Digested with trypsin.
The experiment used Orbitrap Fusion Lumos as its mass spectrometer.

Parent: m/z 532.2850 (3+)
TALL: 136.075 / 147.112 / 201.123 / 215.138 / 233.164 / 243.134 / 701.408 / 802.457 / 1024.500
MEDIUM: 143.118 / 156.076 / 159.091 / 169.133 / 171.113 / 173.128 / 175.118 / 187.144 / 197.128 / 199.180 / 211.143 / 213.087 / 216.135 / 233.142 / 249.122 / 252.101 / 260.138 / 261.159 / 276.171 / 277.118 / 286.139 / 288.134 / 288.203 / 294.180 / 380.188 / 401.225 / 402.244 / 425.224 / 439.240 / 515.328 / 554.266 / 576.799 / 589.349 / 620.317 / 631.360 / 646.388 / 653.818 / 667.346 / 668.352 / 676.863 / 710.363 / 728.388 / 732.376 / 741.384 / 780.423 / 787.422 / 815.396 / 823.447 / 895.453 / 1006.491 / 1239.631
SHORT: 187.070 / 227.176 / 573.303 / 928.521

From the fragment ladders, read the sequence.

The precursor is at m/z 532.2850, its charge is 3+, and its neutral mass is 1593.833 Da.

Take water plus a proton (19.018) as the start and read the y series from the C-terminus:
y1 147.112: +128.094 = K
y2 294.180: +147.068 = F
y3 425.224: +131.044 = M
y4 554.266: +129.042 = E
y5 667.346: +113.080 = L/I
y6 780.423: +113.077 = L/I
y7 895.453: +115.030 = D
y8 1024.500: +129.047 = E
y10 1239.631: +215.131 = possibly K + S
The whole peptide (MH+) lies 355.21 above the last y ion, matching unidentified residues

What the steps support is {355.21}{215.131}EDLLEMFK; they leave the rest open. L is written for L/I.

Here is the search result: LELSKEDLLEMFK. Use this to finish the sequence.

355.21: LEL, 355.211 by calculation
215.131: SK, 215.127 by calculation
The peptide's calculated mass is 1593.832 Da.

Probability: 0.99
What each peak is: 147.11 = y1, 215.14 = a2, 243.13 = b2, 276.17 = y2-18, 294.18 = y2, 425.22 = y3, 554.27 = y4, 576.80 = y9^2+, 620.32 = y10^2+, 667.35 = y5, 668.35 = y11-17^2+, 676.86 = y11^2+, 732.38 = y12-18^2+, 741.38 = y12^2+, 780.42 = y6, 895.45 = y7, 1006.49 = y8-18, 1024.50 = y8, 1239.63 = y10